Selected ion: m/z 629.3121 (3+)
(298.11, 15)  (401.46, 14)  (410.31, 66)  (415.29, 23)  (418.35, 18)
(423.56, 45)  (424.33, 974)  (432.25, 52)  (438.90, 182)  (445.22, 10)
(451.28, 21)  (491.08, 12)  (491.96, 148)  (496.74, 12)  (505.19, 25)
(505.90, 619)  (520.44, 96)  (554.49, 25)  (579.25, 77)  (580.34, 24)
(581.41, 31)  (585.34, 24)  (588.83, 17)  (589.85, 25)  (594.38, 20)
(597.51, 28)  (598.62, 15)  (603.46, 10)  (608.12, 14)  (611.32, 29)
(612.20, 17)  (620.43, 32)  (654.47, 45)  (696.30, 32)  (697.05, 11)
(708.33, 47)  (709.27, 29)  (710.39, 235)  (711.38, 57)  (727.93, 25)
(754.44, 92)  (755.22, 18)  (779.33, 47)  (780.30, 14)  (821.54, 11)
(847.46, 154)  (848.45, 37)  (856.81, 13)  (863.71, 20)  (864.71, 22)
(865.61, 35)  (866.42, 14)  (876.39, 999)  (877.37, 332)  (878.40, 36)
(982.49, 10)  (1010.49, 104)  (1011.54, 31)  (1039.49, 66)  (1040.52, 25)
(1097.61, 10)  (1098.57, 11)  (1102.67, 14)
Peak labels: b4²⁺ = 424.33; y3 = 432.25; y7²⁺ = 438.90; b5²⁺ = 505.90; y8²⁺ = 520.44; b6²⁺ = 554.49; y4 = 579.25; y4 13C = 580.34; b2 = 581.41; b7²⁺ = 589.85; b8²⁺ = 654.47; y5 = 708.33; b3 = 710.39; b3 13C = 711.38; b9²⁺ = 727.93; y6 = 779.33; y6 13C = 780.30; b4 = 847.46; b4 13C = 848.45; y7 = 876.39; y7 13C = 877.37; b5 = 1010.49; b5 13C = 1011.54; y8 = 1039.49; y8 13C = 1040.52
Shortlist:
1) [+304.2071]-LYEHYPAEFPC[+57.0215]R (very high, 99%)
Precursor mass error: -0.5 ppm; Matched intensity: 81%; Bonds covered: 8 of 11; Protein match: Probable helicase with zinc finger domain (HELZ, P42694); Location: 848-859; Species: Homo sapiens; Measured neutral mass: 1884.914 Da

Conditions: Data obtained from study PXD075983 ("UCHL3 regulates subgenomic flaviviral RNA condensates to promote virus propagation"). Sample species: Homo sapiens. Experimental condition: strain: HEK293; material: streptavidin pulldown of cell lysate; extract: biotinylated proteins (BASU proximity labelling, streptavidin enrichment); mixed conditions: ZIKV sfRNA-BoxB or control RNA motif, Zika virus or mock infection. The sample was digested using trypsin. Measured on Q Exactive HF (CID). Expect fragment mass errors of up to 0.5 m/z.